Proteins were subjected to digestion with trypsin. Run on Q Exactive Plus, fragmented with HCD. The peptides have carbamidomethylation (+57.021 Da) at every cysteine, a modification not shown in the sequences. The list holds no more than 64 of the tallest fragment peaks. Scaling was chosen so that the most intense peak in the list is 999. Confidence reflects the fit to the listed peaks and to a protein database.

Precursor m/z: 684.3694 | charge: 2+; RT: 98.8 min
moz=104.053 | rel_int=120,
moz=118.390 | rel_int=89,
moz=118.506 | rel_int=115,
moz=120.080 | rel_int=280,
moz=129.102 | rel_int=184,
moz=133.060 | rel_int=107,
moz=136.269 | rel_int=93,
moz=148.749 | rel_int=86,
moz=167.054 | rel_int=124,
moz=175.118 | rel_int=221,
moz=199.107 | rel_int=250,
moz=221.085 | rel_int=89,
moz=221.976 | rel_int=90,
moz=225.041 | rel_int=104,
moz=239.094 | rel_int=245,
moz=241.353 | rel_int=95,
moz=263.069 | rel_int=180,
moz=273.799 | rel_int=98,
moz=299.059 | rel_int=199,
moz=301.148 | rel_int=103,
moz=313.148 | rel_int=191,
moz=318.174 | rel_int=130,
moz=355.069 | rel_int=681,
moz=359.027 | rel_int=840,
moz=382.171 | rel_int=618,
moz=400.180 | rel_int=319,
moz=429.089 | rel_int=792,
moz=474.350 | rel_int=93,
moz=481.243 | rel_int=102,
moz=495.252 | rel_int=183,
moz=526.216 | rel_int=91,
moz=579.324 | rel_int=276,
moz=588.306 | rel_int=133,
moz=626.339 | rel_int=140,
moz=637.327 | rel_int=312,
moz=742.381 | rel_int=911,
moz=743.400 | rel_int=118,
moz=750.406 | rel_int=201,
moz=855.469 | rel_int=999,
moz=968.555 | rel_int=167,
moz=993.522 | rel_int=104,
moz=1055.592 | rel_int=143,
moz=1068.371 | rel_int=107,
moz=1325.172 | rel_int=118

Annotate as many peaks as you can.
* 175.118 = y_1
* 579.324 = y_5
* 742.381 = y_6
* 855.469 = y_7
* 968.555 = y_8
* 1055.592 = y_9
* 199.107 = b_2
* 313.148 = b_3
* 400.180 = b_4
* 626.339 = b_6
* 382.171 = b_4-H2O
* 495.252 = b_5-H2O
* 301.148 = int. VNS
* 120.080 = Imm-F

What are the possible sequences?
1. [Acetyl]-GVNSLIYSFVAR: firm

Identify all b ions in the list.
b2, b3, b4 and b6.

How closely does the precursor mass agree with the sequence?
The calculated value is m/z 684.3695, and the resulting error is -0.2 ppm.

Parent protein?
Uncharacterized protein (Mp_7g07410, A0AAF6BX29), residues 2 to 13.